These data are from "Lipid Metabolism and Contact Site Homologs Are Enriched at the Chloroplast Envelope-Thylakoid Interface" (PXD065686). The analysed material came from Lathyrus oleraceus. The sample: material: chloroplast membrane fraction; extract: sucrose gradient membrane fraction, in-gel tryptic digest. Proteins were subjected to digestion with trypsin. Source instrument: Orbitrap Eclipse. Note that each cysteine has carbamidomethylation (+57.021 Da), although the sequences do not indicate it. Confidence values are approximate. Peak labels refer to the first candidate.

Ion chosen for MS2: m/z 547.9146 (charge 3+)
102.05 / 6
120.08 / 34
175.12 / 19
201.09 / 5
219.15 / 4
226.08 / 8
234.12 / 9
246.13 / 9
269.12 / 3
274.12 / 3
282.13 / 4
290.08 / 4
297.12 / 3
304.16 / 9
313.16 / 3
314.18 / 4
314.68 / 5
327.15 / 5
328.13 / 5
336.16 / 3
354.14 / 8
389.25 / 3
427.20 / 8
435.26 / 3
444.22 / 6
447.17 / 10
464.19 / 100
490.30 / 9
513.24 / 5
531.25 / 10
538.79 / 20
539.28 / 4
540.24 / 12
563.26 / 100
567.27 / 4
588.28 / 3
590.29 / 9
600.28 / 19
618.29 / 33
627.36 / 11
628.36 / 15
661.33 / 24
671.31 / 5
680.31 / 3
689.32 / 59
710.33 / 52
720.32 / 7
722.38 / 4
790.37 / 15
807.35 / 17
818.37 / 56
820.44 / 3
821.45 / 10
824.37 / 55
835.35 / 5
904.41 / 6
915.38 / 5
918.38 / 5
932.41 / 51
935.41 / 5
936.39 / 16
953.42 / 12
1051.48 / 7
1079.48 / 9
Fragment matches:
ion	m/z
y4	563.26
y3	464.19
b7	689.32
b8	818.37
y6	824.37
y5	710.33
b9	932.41
imm. F	120.08
b6	618.29
a7	661.33
b6-H2O	600.28
y1	175.12
y6-NH3	807.35
y7-NH3	936.39
a8	790.37
y7	953.42
b10++	540.24
y3-NH3	447.17
b5	531.25
a6	590.29
y2	304.16
b10	1079.48
b4-NH3	427.20
a10	1051.48
imm. E	102.05
b4	444.22
a9	904.41
int(AE)	201.09
b7-H2O	671.31
y7-H2O	935.41
b9-NH3	915.38
b5-H2O	513.24
y4++	282.13
int(CE)	290.08
b7-H2O++	336.16
Best match: GRETSSAENFVCER [99%]
Elemental formula: C65H104N22O26S; Mass error: +0.4 ppm; Intensity explained: 82%; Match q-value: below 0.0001; From protein: Thionin-like protein (KIW84_075611, A0A9D4VUF7); Species: Pisum sativum; Neutral mass: 1640.722 Da